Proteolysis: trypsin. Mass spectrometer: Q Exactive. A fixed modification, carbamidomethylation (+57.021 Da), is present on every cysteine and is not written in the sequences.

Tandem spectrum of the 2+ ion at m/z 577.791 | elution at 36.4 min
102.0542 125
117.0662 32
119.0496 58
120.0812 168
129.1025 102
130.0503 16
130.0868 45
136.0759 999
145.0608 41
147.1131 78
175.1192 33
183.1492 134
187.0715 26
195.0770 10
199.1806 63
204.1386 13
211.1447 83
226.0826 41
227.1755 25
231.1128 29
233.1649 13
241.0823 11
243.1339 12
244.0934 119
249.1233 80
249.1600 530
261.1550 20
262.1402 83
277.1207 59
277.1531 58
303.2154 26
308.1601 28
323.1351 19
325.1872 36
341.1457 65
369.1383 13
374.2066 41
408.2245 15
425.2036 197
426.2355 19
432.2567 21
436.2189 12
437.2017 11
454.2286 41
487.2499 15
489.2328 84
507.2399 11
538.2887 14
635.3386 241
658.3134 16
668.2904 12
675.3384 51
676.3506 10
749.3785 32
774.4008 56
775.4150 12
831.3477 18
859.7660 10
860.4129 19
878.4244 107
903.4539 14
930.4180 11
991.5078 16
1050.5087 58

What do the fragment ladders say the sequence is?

At charge 2+, a precursor m/z of 577.791 gives a neutral mass of 1153.567 Da.

y series | from C-terminus | start H2O + H+ (19.018):
y1 147.1131: +128.0953 = K
y2 262.1402: +115.0271 = D
y3 425.2036: +163.0634 = Y
y4 538.2887: +113.0851 = L/I
y5 635.3386: +97.0499 = P
y6 749.3785: +114.0399 = N
y7 878.4244: +129.0459 = E
y8 991.5078: +113.0834 = L/I
MH+ minus the last y ion: 163.07 = Y

Sequence matched: YIENPIYDK (theoretical mass 1153.566 Da). Note that the steps do not separate L from I.

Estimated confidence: 99%
Identified fragments:
* 102.0542 = imm. E
* 129.1025 = y1-H2O
* 130.0868 = y1-NH3
* 136.0759 = imm. Y
* 147.1131 = y1
* 183.1492 = int(PI-CO)
* 211.1447 = int(PI)
* 226.0826 = int(EN-H2O)
* 243.1339 = int(IE)
* 244.0934 = int(EN)
* 249.1600 = a2
* 262.1402 = y2
* 277.1531 = b2
* 323.1351 = int(ENP-H2O)
* 325.1872 = int(NPI)
* 341.1457 = int(ENP)
* 374.2066 = int(PIY)
* 425.2036 = y3
* 454.2286 = int(IENP)
* 487.2499 = y8-H2O^2+
* 489.2328 = int(PIYD)
* 538.2887 = y4
* 635.3386 = y5
* 749.3785 = y6
* 860.4129 = y7-H2O
* 878.4244 = y7
* 991.5078 = y8